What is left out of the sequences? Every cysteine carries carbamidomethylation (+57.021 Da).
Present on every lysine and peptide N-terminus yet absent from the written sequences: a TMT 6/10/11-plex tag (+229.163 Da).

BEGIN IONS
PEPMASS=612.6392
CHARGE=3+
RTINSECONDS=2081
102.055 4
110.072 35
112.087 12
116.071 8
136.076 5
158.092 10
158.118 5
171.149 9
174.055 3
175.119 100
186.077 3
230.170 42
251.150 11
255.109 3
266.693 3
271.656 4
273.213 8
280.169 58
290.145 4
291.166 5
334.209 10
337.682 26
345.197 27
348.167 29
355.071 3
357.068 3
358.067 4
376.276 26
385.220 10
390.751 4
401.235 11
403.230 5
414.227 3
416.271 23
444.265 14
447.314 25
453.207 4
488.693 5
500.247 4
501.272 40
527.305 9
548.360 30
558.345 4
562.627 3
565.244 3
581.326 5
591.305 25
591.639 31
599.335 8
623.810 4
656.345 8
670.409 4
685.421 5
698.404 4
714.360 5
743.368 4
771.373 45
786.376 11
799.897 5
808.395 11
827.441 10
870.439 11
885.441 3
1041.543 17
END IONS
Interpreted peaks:
y_1	175.12
y_2	290.15
y_3	403.23
y_4^2	280.17
y_5^2	337.68
y_8^2	501.27
b_1	345.20
b_2	444.27
b_3	591.31
y_1-NH3	158.09
y_3-H2O	385.22
y_4-NH3^2	271.66
y_5-H2O	656.35
y_6-NH3	786.38
y_7-NH3	885.44
b_3-CH4SO	527.31
b_5-CH4SO	771.37
b_6-CH4SO	870.44
a_2	416.27
int(VEDR)	500.25
Imm-E	102.06
Imm-R-NH3	112.09
intact tag	230.17
Sequence: DVM[+15.9949]EDVVEDRLDR
Confidence: 99%
Explained intensity: 57%
Cleavages seen: 9 of 12
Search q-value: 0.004
Species: Mus musculus
Precursor neutral mass: 1834.896 Da
Order not shown by the fragments: E4-D5, V6-E8

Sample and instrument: Species sampled: Mus musculus. Recorded for this sample: strain: C57BL/6 background; material: tibialis anterior muscle; health: mixed: healthy and Duchenne muscular dystrophy models; multiplexed genotypes: wild type, mdx, mdx52 (3 mice each); fraction: IEF fraction 09. The digesting enzyme was trypsin. Acquisition: HCD on Q Exactive.